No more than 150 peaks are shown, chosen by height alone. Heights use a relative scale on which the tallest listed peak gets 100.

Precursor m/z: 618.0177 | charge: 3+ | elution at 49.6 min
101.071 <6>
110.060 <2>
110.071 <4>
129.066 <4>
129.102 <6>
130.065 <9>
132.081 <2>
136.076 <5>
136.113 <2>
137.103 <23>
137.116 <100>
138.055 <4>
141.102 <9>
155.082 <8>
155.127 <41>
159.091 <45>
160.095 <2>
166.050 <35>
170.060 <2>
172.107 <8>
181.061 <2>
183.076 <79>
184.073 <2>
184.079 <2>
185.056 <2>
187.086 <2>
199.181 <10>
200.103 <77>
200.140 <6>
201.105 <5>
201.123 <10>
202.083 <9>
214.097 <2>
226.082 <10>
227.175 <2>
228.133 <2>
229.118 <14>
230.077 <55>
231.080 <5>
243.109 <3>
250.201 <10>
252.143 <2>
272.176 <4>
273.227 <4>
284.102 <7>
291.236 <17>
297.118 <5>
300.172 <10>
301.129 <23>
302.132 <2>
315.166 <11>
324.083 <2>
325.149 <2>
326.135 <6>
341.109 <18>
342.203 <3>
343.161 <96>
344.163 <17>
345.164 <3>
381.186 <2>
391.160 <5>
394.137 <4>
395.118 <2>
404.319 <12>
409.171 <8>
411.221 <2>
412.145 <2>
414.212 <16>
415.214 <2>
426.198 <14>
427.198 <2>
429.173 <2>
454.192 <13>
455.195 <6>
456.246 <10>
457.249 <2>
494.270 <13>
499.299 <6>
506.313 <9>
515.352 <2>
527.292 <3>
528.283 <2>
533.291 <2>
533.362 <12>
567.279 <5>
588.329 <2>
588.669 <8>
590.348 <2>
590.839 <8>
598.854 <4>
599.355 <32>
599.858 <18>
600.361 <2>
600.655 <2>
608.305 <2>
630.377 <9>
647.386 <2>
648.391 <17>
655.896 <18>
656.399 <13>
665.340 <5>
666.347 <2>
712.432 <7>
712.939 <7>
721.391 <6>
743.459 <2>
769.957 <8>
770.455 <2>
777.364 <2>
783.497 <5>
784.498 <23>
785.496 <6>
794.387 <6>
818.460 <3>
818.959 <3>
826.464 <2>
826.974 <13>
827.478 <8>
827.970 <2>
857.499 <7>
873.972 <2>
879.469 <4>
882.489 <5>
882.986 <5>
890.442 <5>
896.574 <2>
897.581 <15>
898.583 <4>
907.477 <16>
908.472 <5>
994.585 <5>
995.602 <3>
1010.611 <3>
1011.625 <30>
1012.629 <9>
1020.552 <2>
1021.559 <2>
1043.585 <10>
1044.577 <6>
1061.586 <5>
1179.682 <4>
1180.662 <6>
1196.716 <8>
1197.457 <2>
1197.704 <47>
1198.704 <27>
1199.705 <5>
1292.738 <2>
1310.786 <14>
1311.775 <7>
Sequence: AQNDLIWNIK(+8)DELK(+8)K(+8)
Estimated confidence: very high, 99%
Calculated mass: 1851.0316 Da
Error: -0.2 ppm
Bonds covered: 13 of 14
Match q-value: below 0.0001
Taxon: Homo sapiens
What each peak is:
| m/z | ion |
|---|---|
| 101.071 | imm. Q |
| 137.116 | y1-H2O |
| 155.127 | y1 |
| 159.091 | imm. W |
| 160.095 | imm. W isotope |
| 172.107 | a2 |
| 183.076 | b2-NH3 |
| 184.079 | b2-NH3 isotope |
| 199.181 | int. LI-CO |
| 200.103 | b2 |
| 200.140 | int. NI-CO |
| 201.105 | b2 isotope |
| 201.123 | int. DL-CO |
| 202.083 | int. ND-CO |
| 227.175 | int. LI |
| 228.133 | int. NI |
| 229.118 | int. DL |
| 230.077 | int. ND |
| 231.080 | int. ND isotope |
| 243.109 | int. QN |
| 250.201 | int. IK(+8) |
| 252.143 | int. K(+8)D |
| 272.176 | int. IW-CO |
| 273.227 | y2-H2O |
| 291.236 | y2 |
| 297.118 | b3-NH3 |
| 300.172 | int. IW |
| 301.129 | int. WN |
| 302.132 | int. WN isotope |
| 342.203 | int. DLI |
| 343.161 | int. NDL |
| 344.163 | int. NDL isotope |
| 345.164 | int. NDL 2nd isotope |
| 381.186 | int. K(+8)DE |
| 404.319 | y3 |
| 412.145 | b4-NH3 |
| 414.212 | int. IWN |
| 415.214 | int. IWN isotope |
| 429.173 | b4 |
| 456.246 | int. NDLI |
| 457.249 | int. NDLI isotope |
| 494.270 | int. IK(+8)DE |
| 506.313 | y8++ |
| 515.352 | y4-H2O |
| 528.283 | int. DLIW |
| 533.362 | y4 |
| 590.348 | y9-H2O++ |
| 590.839 | y9-NH3++ |
| 599.355 | y9++ |
| 599.858 | y9++ isotope |
| 600.361 | y9++ 2nd isotope |
| 630.377 | y5-H2O |
| 647.386 | y10-NH3++ |
| 648.391 | y5 |
| 655.896 | y10++ |
| 656.399 | y10++ isotope |
| 712.432 | y11++ |
| 712.939 | y11++ isotope |
| 769.957 | y12++ |
| 770.455 | y12++ isotope |
| 784.498 | y6 |
| 785.496 | y6 isotope |
| 818.460 | y13-NH3++ |
| 818.959 | y13-NH3++ isotope |
| 826.974 | y13++ |
| 827.478 | y13++ isotope |
| 882.489 | y14-NH3++ |
| 882.986 | y14-NH3++ isotope |
| 897.581 | y7 |
| 898.583 | y7 isotope |
| 1011.625 | y8 |
| 1012.629 | y8 isotope |
| 1179.682 | y9-H2O |
| 1197.704 | y9 |
| 1198.704 | y9 isotope |
| 1199.705 | y9 2nd isotope |
| 1310.786 | y10 |

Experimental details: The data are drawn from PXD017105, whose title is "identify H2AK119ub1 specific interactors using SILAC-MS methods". The sample under study is from Homo sapiens. SILAC-labelled 293T nuclear extract; pull-down with biotinylated H2A or H2AK119ub1 mononucleosomes on streptavidin beads; light and heavy eluates combined, in-gel digested; nano-LC-MS/MS on Easy nLC 1000 with Q Exactive. For digestion, trypsin was used. Note that the data were acquired on Q Exactive with HCD fragmentation.